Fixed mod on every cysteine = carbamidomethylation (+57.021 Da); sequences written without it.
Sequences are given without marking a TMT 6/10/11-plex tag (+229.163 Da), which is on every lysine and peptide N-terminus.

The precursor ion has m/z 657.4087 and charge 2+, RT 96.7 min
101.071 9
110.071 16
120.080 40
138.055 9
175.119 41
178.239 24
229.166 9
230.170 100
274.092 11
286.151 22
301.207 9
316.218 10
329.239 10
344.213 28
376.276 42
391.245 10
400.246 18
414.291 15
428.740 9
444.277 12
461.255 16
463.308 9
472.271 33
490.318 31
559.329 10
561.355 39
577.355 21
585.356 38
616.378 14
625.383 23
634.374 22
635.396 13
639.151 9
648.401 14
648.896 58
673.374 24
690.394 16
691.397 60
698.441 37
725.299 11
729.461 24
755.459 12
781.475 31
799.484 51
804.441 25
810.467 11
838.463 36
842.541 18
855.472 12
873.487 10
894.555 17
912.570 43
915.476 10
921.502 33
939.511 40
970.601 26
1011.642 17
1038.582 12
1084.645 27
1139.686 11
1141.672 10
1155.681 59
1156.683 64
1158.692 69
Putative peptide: NQLLTLVQR
Confidence: 0.99
PTMs: only the fixed ones; Calculated monoisotopic mass: 1312.8030 Da; Precursor mass error: -0.1 ppm; Share of listed intensity explained: 41%; Cleavages seen: 8 of 8; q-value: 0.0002; Source protein: AIG1-type G domain-containing protein (A0ABI8AAE0); Protein's organism: Felis catus; Observed mass: 1312.803 Da
Ion assignments: y1 = 175.119, y5 = 616.378, y6 = 729.461, y7 = 842.541, y8 = 970.601, b1 = 344.213, b2 = 472.271, b3 = 585.356, b4 = 698.441, b5 = 799.484, b6 = 912.570, b7 = 1011.642, b8 = 1139.686, y2-NH3 = 286.151, b5-H2O = 781.475, b6-H2O = 894.555, a1 = 316.218, a2 = 444.277, precursor-H2O²⁺ = 648.401, precursor-NH3²⁺ = 648.896, immonium Q = 101.071, tag ion = 230.170

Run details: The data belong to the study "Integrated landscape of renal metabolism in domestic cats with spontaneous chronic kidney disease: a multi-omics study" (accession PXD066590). Material from Felis catus was analysed. Sample details: material: kidney medulla. Proteolytic enzyme: trypsin. The mass spectrometer used for acquisition was Orbitrap Fusion Lumos.